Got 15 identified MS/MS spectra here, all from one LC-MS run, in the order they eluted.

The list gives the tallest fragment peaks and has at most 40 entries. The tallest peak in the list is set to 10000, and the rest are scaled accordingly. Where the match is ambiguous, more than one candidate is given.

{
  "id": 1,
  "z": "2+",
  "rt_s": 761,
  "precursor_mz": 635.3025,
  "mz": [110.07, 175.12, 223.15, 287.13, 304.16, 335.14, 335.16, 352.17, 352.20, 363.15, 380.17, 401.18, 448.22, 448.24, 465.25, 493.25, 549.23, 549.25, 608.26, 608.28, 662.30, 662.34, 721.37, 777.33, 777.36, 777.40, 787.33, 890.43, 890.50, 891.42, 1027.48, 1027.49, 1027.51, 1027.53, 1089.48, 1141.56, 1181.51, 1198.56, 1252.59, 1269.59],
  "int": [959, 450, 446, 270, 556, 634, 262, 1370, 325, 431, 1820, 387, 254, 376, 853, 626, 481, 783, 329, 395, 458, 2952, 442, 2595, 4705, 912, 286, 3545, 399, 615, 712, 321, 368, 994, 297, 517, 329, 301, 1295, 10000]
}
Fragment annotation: y6 (777.36), y7 (890.43), y5 (662.34), b4 (380.17), a4 (352.17), Imm-H (110.07), y4 (549.25), b5 (493.25), y2 (304.16), y9 (1141.56), y1 (175.12), b7 (721.37), b4-NH3 (363.15), b6 (608.28), y3-NH3 (401.18), y8 (1027.49), y10 (1198.56), y2-NH3 (287.13)
Ranked matches:
1. AGNHIDIMNER 0.99
PTMs: none
Backbone bonds with an ion: 9 of 10
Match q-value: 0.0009

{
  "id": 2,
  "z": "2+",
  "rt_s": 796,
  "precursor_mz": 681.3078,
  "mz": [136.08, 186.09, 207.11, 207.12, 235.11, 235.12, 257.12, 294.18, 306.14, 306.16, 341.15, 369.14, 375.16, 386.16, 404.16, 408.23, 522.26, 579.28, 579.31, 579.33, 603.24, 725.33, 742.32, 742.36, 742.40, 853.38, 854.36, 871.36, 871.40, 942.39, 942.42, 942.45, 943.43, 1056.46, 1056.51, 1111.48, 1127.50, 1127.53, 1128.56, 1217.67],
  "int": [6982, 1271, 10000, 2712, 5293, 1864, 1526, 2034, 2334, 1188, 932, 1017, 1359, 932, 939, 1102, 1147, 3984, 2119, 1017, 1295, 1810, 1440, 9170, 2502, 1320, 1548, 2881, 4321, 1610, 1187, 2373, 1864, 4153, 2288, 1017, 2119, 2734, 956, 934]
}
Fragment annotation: a2 (207.11), y6 (742.36), Imm-Y (136.08), b2 (235.11), y7 (871.40), y9 (1056.46), y5 (579.28), b3 (306.14), y10 (1127.50), y2 (294.18), y6-NH3 (725.33), y7-NH3 (854.36), int ANA (257.12), y7-H2O (853.38), b6-NH3 (603.24), int AN (186.09), y8 (942.42), y4 (522.26), y3 (408.23), int ANAE (386.16)
Ranked matches:
1. AYANAEYGNNFK 0.99
PTMs: none
Backbone bonds with an ion: 9 of 11
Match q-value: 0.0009
Protein match: Beta-1,3-glucan binding protein (C7M84_011250, A0A423T1V1)
Protein positions: 1363-1374

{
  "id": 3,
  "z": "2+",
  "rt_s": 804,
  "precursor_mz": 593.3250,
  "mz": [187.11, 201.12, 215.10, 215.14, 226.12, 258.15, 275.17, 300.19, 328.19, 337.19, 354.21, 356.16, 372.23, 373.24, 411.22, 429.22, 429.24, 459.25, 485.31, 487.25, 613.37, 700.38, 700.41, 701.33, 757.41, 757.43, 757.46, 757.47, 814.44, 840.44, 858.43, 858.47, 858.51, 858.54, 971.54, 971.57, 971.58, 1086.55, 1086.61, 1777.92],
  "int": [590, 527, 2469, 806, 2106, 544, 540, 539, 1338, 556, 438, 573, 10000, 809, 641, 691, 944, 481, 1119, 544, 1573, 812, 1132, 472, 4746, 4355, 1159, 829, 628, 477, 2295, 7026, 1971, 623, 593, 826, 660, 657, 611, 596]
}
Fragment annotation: y3 (372.23), y9 (858.47), y8 (757.43), b2 (215.10), int PQ (226.12), y6 (613.37), b3 (328.19), y7 (700.41), y4 (485.31), b4 (429.24), int IT (215.14), b4-H2O (411.22), b9 (814.44), y10 (971.54), a2 (187.11), y2-NH3 (258.15), y2 (275.17), a3 (300.19), b8 (701.33)
Ranked matches:
1. VDITGSGALPQK 0.99
PTMs: none
Backbone bonds with an ion: 8 of 11
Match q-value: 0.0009

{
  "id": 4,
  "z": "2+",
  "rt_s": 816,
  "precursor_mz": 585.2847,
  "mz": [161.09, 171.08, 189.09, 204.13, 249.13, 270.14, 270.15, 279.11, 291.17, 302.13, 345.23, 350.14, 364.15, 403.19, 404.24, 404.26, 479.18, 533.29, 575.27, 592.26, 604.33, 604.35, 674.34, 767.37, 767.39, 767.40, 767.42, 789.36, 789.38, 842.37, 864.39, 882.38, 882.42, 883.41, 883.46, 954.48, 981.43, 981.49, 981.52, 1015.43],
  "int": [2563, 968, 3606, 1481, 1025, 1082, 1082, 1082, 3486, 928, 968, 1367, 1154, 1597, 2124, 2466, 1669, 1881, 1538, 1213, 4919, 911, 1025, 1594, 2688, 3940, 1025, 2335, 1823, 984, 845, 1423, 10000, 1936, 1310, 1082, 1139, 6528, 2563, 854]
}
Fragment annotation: y8 (882.42), y9 (981.49), y6 (604.33), b2 (189.09), y3 (291.17), y7 (767.39), a2 (161.09), y4 (404.26), y5 (533.29), int DYAE (479.18), y2 (204.13), int YAE (364.15), b3-H2O (270.14), b2-H2O (171.08), y8-H2O (864.39)
Ranked matches:
1. TSVDYAEISGK 0.99
PTMs: none
Backbone bonds with an ion: 8 of 10
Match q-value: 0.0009
Protein match: C type lectin containing domain protein (C7M84_007350, A0A423TCJ2)
Protein positions: 122-132

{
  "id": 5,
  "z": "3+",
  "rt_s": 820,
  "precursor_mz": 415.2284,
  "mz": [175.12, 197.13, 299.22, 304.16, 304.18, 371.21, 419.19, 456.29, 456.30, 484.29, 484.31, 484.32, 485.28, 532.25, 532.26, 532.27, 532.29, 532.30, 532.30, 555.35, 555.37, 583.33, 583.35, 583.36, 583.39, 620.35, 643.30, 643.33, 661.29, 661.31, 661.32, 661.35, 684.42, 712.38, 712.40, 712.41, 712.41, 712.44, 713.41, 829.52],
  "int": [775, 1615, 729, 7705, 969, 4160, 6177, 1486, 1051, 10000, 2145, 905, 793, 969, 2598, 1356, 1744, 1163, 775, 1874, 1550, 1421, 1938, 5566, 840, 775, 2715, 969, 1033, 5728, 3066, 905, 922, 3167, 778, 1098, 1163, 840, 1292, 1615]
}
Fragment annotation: b4 (484.29), y2 (304.16), y3 (419.19), b5 (583.36), b3 (371.21), y5 (661.32), y5-H2O (643.30), a5 (555.37), y4 (532.27), b6 (712.40), y1 (175.12)
Ranked matches:
1. VRDLVEIDER 0.99
PTMs: none
Backbone bonds with an ion: 7 of 9
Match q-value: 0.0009
Protein match: Hemocyanin (C7M84_021545, A0A3R7PVP7)
Protein positions: 299-308

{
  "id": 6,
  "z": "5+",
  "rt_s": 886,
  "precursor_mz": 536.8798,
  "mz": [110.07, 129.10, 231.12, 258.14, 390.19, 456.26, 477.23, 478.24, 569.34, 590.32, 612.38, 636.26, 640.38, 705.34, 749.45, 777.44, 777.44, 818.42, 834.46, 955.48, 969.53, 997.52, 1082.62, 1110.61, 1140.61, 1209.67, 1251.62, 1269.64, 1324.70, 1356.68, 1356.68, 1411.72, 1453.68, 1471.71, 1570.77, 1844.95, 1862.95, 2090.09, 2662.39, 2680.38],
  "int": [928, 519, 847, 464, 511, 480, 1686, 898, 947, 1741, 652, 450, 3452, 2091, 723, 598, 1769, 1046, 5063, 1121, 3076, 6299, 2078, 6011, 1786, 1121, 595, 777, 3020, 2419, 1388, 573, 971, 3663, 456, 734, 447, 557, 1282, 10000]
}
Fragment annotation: parent (2680.38), b9 (997.52), b10 (1110.61), b8 (834.46), y13 (1471.71), b6 (640.38), a9 (969.53), b12 (1324.70), y12 (1356.68), y6 (705.34), a10 (1082.62), y10 (1140.61), y5 (590.32), y4 (477.23), y8 (955.48), b11 (1209.67), y7 (818.42), y13-H2O (1453.68), b5 (569.34), Imm-H (110.07), y8++ (478.24), y11 (1269.64), b17-H2O (1844.95), a7 (749.45), a6 (612.38), b7 (777.44), y11-H2O (1251.62), b13 (1411.72), y1-H2O (129.10), y3 (390.19), b4 (456.26), y2-H2O (258.14), y14 (1570.77), b17 (1862.95)
Ranked matches:
1. IRDAIAHGYIVDSEGKHIDISNEK 0.99
PTMs: none
Backbone bonds with an ion: 17 of 23
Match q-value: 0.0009

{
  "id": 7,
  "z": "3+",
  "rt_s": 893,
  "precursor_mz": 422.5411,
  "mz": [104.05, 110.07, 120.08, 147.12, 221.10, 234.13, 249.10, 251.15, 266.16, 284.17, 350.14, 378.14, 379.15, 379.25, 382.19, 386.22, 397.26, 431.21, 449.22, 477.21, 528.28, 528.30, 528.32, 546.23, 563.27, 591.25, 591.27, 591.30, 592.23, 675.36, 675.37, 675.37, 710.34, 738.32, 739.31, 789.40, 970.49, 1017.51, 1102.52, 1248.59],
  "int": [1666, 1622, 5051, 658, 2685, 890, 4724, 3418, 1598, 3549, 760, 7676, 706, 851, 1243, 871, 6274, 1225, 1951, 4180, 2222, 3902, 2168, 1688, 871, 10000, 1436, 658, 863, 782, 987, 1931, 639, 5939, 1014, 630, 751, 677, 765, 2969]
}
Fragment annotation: b5 (591.25), b3 (378.14), y3 (397.26), b6 (738.32), Imm-F (120.08), b2 (249.10), b4 (477.21), y4 (528.30), y2 (284.17), int LH (251.15), a2 (221.10), a4 (449.22), Imm-M (104.05), Imm-H (110.07), y2-H2O (266.16), y3-H2O (379.25), y5 (675.36), a3 (350.14), y8 (1017.51), y6 (789.40)
Ranked matches:
1. [-17.0265]-QHEVNFMLHK 0.99
PTMs: cyclisation to pyroglutamate on the N-terminus
Backbone bonds with an ion: 7 of 9
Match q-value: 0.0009
Protein match: Hemocyanin (C7M84_018725, A0A3R7P7W3)
Protein positions: 25-34

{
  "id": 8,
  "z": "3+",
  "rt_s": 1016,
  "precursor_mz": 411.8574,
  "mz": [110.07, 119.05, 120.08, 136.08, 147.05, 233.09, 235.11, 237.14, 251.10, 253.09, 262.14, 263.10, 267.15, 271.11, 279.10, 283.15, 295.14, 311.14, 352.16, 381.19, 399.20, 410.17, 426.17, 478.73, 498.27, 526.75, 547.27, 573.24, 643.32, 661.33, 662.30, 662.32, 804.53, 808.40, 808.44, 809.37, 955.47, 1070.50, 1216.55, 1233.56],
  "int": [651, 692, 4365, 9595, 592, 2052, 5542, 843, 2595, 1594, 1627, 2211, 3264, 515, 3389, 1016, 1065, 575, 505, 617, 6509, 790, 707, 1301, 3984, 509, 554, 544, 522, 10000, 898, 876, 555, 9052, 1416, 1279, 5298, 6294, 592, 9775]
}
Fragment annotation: y5 (661.33), parent (1233.56), Imm-Y (136.08), y6 (808.40), y3 (399.20), y8 (1070.50), int DF-CO (235.11), y7 (955.47), Imm-F (120.08), y4 (498.27), b2 (279.10), int FF-CO (267.15), a2 (251.10), int DF (263.10), y2 (262.14), int HD (253.09), int FF (295.14), int FY-CO (283.15), int VH (237.14), int DFF (410.17), b3 (426.17), Imm-H (110.07), y3-H2O (381.19), int FY (311.14), int FYVH (547.27), b4 (573.24), y5-H2O (643.32), y8-H2O++ (526.75), int VHD (352.16)
Ranked matches:
1. YDFFYVHDK 0.99
PTMs: none
Backbone bonds with an ion: 7 of 8
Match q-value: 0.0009
Protein match: FreD (C7M84_019614, A0A423SEB7)
Protein positions: 179-187

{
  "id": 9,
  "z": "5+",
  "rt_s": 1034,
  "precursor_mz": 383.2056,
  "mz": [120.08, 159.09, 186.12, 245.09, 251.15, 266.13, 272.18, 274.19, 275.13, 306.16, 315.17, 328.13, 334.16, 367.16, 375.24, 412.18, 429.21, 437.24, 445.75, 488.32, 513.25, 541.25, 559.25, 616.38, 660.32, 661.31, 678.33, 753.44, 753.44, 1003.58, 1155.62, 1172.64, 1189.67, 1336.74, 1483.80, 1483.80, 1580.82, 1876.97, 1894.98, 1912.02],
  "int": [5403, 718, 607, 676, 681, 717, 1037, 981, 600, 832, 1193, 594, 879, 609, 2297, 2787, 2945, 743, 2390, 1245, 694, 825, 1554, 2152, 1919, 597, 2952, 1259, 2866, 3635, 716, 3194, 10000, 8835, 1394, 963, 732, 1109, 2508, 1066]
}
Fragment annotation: y9 (1189.67), y10 (1336.74), Imm-F (120.08), y8 (1003.58), y9-NH3 (1172.64), b4 (429.21), b4-NH3 (412.18), y7++ (445.75), y3 (375.24), y5 (616.38), b5-NH3 (559.25), y11 (1483.80), y6 (753.44), y4 (488.32), b3 (315.17), y2 (274.19), int FW (334.16), int FW-CO (306.16), y7-NH3++ (437.24), y12-NH3 (1580.82), Imm-W (159.09), int IH (251.15), b2 (186.12), int HH (275.13)
Ranked matches:
1. KGENFFWIHHQLTVR 0.99
PTMs: none
Backbone bonds with an ion: 12 of 14
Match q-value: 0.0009

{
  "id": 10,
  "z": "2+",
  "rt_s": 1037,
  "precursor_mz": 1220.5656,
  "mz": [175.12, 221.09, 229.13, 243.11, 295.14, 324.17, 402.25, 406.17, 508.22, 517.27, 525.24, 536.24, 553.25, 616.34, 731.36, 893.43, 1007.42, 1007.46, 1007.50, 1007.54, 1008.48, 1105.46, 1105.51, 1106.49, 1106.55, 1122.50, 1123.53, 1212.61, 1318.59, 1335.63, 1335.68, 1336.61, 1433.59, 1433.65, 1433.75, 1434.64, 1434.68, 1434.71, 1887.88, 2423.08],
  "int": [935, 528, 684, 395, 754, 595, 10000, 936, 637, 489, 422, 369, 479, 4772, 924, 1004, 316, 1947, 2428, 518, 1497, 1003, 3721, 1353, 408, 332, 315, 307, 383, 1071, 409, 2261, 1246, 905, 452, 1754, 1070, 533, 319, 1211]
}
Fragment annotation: y4 (402.25), y6 (616.34), b10 (1105.51), y9 (1007.46), y13-NH3 (1433.59), y12 (1335.63), b8 (893.43), b4 (406.17), y1 (175.12), y7 (731.36), b13 (1433.65), y2-NH3 (229.13), b2 (221.09), y5 (517.27), b5 (553.25), b12 (1318.59), y10 (1122.50), y17 (1887.88)
Ranked matches:
1. YGGQFPSRPDNVDFEDVDGVAR 0.99
PTMs: none
Backbone bonds with an ion: 12 of 21
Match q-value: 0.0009

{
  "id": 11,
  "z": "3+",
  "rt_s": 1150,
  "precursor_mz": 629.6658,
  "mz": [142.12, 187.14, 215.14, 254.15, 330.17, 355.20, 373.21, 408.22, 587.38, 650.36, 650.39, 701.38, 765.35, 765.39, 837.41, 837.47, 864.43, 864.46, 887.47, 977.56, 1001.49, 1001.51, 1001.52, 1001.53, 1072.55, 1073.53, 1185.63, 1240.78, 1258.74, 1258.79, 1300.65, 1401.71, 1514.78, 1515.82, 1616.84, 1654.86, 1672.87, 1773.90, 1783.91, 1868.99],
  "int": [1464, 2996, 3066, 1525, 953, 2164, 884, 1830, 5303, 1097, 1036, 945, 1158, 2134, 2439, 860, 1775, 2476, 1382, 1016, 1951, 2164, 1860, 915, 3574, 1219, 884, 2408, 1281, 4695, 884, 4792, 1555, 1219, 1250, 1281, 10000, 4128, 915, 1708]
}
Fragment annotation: y16 (1672.87), y13 (1401.71), y17 (1773.90), y10 (1072.55), b2 (215.14), a2 (187.14), y8 (864.46), b4-H2O (355.20), y9 (1001.51), y7 (765.39), y4 (408.22), y14 (1514.78), b3-H2O (254.15), y17++ (887.47), y16-H2O (1654.86), y6 (650.36), int ITD (330.17), b4 (373.21), y11 (1185.63), y12 (1300.65)
Ranked matches:
1. LTGTITDIAHVDIEGGFK 0.99
PTMs: none
Backbone bonds with an ion: 12 of 17
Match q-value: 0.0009

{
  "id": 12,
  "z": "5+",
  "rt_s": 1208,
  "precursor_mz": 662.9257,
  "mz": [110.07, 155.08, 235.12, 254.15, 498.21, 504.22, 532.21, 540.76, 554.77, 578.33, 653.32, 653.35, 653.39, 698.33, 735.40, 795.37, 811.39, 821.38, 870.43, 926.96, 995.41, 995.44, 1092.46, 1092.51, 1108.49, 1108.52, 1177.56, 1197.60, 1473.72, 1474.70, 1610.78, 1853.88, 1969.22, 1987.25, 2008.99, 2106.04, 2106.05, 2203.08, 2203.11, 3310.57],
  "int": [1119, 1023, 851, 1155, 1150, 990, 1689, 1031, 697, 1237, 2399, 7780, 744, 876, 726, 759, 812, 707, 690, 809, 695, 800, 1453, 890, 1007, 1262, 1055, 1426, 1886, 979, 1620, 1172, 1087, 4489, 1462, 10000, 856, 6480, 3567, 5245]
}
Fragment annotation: y18 (2106.04), y5 (653.35), y19 (2203.08), y12 (1473.72), b5 (532.21), y13 (1610.78), y17 (2008.99), y10 (1197.60), b10 (1108.52), int PGV (254.15), b9++ (498.21), Imm-H (110.07), a2 (155.08), a5 (504.22), int PHGKYD (698.33), y15++ (926.96), b9 (995.41)
Ranked matches:
1. [-17.0265]-QADPHGKYDLPPGVLEHFETATRDPSFFR 0.90
PTMs: cyclisation to pyroglutamate on the N-terminus
Backbone bonds with an ion: 10 of 28
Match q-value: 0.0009

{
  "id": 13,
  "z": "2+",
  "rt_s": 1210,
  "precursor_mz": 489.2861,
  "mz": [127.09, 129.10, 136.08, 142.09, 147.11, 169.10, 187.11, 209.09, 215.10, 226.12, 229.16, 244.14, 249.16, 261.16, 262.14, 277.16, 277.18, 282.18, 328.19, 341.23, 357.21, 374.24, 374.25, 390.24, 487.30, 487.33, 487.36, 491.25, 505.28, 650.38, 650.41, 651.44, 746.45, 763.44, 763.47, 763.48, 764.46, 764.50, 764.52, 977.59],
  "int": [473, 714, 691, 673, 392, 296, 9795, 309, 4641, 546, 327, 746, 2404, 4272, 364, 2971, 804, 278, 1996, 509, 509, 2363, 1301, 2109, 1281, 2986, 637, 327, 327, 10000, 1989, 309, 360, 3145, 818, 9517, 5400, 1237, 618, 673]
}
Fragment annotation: y5 (650.38), a2 (187.11), b2 (215.10), y2 (261.16), y4 (487.33), int LY (277.16), int LY-CO (249.16), y3 (374.24), int LYL (390.24), b3 (328.19), y6 (763.47), y1-H2O (129.10), Imm-Y (136.08), y3-NH3 (357.21), y1 (147.11), y6-NH3 (746.45), b4 (491.25)
Ranked matches:
1. DVLYLLNK 0.99
PTMs: none
Backbone bonds with an ion: 6 of 7
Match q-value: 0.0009

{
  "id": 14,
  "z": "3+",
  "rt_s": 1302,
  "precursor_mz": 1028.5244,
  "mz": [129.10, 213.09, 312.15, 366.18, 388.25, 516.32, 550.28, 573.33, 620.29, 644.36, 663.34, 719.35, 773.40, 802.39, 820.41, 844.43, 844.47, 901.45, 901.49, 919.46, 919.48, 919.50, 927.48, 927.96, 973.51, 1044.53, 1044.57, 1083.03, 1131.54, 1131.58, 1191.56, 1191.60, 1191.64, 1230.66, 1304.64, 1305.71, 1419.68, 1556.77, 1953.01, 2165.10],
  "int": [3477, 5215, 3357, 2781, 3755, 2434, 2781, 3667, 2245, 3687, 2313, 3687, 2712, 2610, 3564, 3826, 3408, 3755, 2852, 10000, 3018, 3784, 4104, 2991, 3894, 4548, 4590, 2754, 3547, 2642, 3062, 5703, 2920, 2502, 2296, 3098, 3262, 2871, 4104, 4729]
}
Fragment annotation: b9 (919.46), y13 (1191.60), y22 (2165.10), y12 (1044.53), y19++ (927.48), y20 (1953.01), y11 (973.51), y4 (388.25), b9-H2O (901.45), y8 (644.36), b7 (719.35), y7 (573.33), b8 (820.41), b11 (1131.54), y10 (844.47), int VPD (312.15), y16 (1556.77), int IHD (366.18), y22++ (1083.03), y9 (773.40), b8-H2O (802.39), y6 (516.32), b26-NH3++ (1304.64), b6 (620.29)
Ranked matches:
1. KSTESSVTVPDVPSIHDLFAEAEAGGAGLAK 0.99
PTMs: none
Backbone bonds with an ion: 16 of 30
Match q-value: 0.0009

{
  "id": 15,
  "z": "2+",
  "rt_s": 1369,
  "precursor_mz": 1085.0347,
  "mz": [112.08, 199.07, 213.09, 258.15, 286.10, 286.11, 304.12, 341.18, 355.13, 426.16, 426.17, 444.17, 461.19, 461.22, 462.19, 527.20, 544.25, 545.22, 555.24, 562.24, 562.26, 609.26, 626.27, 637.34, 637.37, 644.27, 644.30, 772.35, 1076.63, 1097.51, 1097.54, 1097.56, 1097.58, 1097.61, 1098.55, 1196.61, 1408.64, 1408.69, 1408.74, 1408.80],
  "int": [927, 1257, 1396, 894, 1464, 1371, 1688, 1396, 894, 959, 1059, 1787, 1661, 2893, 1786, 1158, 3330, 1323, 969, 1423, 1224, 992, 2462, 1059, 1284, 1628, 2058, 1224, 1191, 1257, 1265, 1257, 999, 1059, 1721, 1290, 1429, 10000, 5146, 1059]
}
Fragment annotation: b5 (462.19), y9 13C (1098.55), b3 (304.12), b3-H2O (286.10), y9 (1097.56), y2-H2O (258.15)
Ranked matches:
1. SSESAVTVPDVPSFETLFEK 0.90
PTMs: none
Backbone bonds with an ion: 3 of 19
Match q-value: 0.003

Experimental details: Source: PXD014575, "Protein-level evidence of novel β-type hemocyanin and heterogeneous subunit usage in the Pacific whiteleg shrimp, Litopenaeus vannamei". Origin (species): Penaeus vannamei. The study asks whether hemocyanin isoforms predicted from the genome of the Pacific whiteleg shrimp, including a β-type subunit, are present as proteins, and how they are arranged in hexamer and dodecamer oligomers. Hemocyanin oligomer fractions from shrimp hemolymph were separated by size-exclusion HPLC, and each fraction was analysed by LC-MS/MS to identify its subunit isoforms. Protein digestion was performed with trypsin. Instrument used: TripleTOF 5600.